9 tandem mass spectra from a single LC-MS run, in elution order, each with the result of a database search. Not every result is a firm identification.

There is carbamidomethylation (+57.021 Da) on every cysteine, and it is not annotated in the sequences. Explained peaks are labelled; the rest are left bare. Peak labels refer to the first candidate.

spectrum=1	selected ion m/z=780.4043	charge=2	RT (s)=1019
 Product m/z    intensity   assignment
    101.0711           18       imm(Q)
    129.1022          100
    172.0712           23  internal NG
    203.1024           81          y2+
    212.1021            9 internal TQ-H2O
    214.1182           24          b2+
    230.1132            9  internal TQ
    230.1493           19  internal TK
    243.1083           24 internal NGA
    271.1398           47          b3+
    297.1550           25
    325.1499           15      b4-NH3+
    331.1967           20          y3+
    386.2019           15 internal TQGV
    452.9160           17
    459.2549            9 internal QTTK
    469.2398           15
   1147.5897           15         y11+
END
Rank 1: VNGAATTQGVQTTKPS
Posterior probability: 0.90
Monoisotopic mass: 1558.7951 Da | Precursor error: -0.7 ppm | Backbone bonds with an ion: 5 of 15 | Precursor neutral mass: 1558.794 Da | Specificity: one end was not made by the enzyme

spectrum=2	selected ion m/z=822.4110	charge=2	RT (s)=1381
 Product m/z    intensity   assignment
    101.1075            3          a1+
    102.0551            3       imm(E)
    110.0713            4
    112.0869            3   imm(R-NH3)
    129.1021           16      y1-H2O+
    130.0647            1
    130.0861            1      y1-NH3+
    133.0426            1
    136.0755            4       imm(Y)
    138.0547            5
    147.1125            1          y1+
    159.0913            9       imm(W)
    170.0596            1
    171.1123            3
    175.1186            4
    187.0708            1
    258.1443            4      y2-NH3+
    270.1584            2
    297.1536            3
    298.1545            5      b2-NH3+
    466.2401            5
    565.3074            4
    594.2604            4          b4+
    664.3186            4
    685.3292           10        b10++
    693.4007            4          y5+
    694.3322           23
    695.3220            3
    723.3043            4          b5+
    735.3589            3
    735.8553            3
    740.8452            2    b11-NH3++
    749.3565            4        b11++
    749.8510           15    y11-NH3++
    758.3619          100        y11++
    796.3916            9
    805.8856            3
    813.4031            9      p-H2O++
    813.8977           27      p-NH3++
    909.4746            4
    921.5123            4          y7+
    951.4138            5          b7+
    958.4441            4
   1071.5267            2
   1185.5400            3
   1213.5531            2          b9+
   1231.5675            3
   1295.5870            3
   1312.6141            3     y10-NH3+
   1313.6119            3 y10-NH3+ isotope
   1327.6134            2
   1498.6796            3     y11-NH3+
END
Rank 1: KWQEEVEVYRQK with a sodium ion in place of a proton (+21.982 Da); the site is not settled
Posterior probability: 0.90
Precursor neutral mass: 1642.807 Da

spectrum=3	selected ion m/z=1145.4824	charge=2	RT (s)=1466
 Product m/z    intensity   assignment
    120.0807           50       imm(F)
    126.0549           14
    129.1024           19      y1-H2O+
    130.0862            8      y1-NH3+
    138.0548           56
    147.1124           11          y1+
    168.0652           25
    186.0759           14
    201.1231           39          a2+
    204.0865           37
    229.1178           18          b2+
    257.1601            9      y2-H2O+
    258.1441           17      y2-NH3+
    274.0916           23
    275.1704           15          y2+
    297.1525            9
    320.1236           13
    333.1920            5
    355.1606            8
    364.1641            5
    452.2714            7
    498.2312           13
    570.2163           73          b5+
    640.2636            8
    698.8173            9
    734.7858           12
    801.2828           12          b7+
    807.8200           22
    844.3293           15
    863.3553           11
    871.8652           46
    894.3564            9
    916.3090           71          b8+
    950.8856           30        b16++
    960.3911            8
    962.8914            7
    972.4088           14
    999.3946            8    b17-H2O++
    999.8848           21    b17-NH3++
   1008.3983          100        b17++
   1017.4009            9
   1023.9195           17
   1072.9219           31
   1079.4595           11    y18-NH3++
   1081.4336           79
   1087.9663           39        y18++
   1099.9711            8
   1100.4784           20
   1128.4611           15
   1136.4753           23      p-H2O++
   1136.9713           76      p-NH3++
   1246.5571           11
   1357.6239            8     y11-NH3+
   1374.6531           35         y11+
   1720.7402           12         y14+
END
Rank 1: DIFGDACDNCRNVLNNDQK with a sodium ion in place of a proton (+21.982 Da); the site is not settled
Posterior probability: 0.40
Precursor neutral mass: 2288.950 Da

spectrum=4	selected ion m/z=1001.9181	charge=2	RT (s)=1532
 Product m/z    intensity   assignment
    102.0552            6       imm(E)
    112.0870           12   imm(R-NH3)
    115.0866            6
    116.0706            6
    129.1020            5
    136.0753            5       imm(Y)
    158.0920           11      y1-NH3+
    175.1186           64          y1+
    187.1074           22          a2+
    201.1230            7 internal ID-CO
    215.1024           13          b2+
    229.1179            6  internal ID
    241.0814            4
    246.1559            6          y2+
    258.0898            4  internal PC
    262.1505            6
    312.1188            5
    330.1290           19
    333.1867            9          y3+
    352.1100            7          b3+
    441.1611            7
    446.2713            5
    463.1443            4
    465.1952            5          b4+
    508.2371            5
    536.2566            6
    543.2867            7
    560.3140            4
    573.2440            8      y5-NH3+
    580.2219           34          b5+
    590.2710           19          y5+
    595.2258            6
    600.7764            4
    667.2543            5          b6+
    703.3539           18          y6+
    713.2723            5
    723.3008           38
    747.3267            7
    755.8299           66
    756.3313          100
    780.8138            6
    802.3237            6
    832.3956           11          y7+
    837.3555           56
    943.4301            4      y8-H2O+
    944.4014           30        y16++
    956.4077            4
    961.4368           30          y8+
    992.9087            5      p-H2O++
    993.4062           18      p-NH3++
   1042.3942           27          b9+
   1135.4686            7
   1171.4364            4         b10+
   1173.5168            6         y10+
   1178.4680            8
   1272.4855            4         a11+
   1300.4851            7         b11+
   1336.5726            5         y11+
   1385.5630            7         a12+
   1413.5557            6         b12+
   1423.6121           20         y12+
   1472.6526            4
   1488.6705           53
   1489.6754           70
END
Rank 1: DVDIDSYPDEELPCSAR with a sodium ion in place of a proton (+21.982 Da); the site is not settled
Posterior probability: 0.90
Precursor neutral mass: 2001.822 Da

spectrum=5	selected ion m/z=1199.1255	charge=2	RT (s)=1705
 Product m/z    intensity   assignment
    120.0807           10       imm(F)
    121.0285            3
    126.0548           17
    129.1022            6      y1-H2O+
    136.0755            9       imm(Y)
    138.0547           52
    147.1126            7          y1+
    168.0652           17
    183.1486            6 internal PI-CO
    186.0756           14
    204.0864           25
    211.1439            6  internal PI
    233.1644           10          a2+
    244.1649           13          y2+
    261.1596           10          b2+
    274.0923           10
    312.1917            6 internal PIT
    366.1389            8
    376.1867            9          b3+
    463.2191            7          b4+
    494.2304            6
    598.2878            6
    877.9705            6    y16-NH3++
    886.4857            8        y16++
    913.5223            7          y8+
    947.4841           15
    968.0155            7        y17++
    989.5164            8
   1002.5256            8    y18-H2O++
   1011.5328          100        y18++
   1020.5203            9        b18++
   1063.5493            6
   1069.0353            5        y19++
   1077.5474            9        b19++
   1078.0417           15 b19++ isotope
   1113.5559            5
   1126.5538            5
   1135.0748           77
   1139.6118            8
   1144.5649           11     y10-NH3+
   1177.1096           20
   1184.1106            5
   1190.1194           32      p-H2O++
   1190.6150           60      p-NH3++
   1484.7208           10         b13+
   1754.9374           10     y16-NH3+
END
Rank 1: LFDSYPITVTVPEVVSRNNPK and a sodium ion in place of a proton (+21.982 Da), position not fixed by the fragments
Posterior probability: 0.40
Precursor neutral mass: 2396.236 Da

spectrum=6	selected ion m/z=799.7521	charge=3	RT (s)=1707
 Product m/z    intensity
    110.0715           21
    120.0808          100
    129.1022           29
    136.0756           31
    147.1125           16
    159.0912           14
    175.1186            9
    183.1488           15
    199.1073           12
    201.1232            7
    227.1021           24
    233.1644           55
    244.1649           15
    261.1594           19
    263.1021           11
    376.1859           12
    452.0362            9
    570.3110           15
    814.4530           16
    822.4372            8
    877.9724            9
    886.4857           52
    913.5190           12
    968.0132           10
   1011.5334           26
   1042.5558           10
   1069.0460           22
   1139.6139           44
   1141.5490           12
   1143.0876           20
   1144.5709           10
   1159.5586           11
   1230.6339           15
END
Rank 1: not identified
Precursor neutral mass: 2396.234 Da

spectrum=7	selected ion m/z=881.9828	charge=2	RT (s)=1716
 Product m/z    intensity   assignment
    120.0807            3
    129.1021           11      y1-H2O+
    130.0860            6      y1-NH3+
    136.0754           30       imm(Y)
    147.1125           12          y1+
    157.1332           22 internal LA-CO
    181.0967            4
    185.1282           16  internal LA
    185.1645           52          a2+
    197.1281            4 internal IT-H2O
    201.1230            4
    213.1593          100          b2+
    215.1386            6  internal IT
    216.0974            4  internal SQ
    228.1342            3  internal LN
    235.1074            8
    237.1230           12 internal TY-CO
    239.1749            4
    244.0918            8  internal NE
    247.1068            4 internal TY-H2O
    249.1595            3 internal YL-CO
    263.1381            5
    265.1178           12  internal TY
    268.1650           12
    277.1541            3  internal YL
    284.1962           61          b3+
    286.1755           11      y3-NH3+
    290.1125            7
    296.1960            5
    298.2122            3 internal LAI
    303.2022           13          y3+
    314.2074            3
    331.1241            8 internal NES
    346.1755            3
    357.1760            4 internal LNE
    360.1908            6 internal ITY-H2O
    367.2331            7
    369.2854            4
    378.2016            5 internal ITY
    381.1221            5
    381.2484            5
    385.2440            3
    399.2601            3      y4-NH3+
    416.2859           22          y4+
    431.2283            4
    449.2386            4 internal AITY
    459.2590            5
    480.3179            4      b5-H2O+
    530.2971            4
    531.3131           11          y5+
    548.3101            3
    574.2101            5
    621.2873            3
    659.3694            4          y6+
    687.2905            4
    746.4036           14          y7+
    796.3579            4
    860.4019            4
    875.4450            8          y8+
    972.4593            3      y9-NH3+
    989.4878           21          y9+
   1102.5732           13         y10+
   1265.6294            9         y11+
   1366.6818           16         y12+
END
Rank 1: VLAITYLNESQDLGVK
Posterior probability: 0.75
Precursor neutral mass: 1761.951 Da

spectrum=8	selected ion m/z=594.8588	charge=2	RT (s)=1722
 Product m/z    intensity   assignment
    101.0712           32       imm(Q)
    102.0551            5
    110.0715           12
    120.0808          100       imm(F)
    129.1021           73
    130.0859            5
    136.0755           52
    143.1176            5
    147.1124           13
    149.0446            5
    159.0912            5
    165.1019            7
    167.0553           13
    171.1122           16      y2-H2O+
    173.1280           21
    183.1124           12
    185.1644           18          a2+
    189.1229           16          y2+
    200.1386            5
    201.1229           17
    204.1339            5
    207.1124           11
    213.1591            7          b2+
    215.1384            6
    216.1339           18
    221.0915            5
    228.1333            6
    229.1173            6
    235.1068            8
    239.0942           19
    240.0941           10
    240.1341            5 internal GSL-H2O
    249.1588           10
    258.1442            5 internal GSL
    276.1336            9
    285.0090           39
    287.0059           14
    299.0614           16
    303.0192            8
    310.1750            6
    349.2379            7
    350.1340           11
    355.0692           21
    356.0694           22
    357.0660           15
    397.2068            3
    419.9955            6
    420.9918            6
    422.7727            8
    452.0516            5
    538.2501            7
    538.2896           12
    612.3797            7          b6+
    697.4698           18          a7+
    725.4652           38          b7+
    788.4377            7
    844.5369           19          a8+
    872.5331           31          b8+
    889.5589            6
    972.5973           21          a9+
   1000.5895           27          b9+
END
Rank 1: LVVRGSLFQVA
Posterior probability: 0.99
Monoisotopic mass: 1187.7026 Da | Precursor error: +0.3 ppm | Backbone bonds with an ion: 5 of 10 | Precursor neutral mass: 1187.703 Da | Specificity: one end was not made by the enzyme

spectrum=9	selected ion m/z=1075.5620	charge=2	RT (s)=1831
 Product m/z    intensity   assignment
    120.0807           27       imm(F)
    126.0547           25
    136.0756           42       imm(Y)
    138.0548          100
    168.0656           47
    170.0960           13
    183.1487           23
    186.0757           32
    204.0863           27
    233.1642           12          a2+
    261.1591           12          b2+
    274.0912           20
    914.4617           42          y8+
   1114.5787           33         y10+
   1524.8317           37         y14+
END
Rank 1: LFDSYPITVTVPEVVSRNN
Posterior probability: 0.60
Precursor neutral mass: 2149.109 Da

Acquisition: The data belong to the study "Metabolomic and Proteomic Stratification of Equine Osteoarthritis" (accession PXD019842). Sample from Equus caballus. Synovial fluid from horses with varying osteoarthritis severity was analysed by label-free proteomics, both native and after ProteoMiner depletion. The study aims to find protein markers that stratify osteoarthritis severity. Conditions of this sample: material: synovial fluid; extract: ProteoMiner depleted. The proteins had been digested by trypsin. Instrument for these spectra: Q Exactive.